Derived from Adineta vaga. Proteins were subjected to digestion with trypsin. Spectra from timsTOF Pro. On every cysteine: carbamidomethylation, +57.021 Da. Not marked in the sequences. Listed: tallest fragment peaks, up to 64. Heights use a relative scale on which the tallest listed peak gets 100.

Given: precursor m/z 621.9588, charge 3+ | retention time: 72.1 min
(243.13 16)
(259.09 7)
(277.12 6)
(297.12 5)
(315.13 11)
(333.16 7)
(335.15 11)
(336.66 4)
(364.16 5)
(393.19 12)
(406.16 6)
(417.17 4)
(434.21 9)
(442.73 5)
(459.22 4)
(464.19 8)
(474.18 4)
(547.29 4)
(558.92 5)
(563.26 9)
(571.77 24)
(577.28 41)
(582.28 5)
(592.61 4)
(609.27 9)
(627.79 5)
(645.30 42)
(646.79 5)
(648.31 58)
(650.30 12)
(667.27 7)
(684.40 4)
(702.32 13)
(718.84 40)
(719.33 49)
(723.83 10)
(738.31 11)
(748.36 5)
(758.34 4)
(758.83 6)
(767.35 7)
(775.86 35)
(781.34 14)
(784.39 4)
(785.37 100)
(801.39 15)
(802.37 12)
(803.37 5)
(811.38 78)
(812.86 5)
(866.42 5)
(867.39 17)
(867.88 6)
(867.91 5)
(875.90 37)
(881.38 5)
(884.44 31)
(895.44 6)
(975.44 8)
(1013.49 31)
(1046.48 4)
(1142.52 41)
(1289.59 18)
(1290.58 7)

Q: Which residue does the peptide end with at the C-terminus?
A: Residue: arginine (R).

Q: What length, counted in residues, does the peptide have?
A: Its length is 15 residues.

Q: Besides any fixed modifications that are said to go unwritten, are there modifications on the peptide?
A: No, none.

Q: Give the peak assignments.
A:
ion	m/z
y2	335.15
y3	464.19
y4	577.28
y5	648.31
y6	785.37
y6++	393.19
y7	884.44
y7++	442.73
y8	1013.49
y9	1142.52
y9++	571.77
y10	1289.59
y10++	645.30
y11++	718.84
y12++	775.86
y13++	811.38
y14++	875.90
b2	243.13
y7-H2O	866.42
y7-NH3++	434.21
y9-NH3++	563.26
y13-H2O++	802.37
internal EE	259.09
internal FE	277.12
internal EAN-H2O	297.12
internal EAN	315.13
internal ANF	333.16
internal FEE	406.16
y11++ iso1	719.33

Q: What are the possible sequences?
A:
- IEANFFEEVHALECR (99%)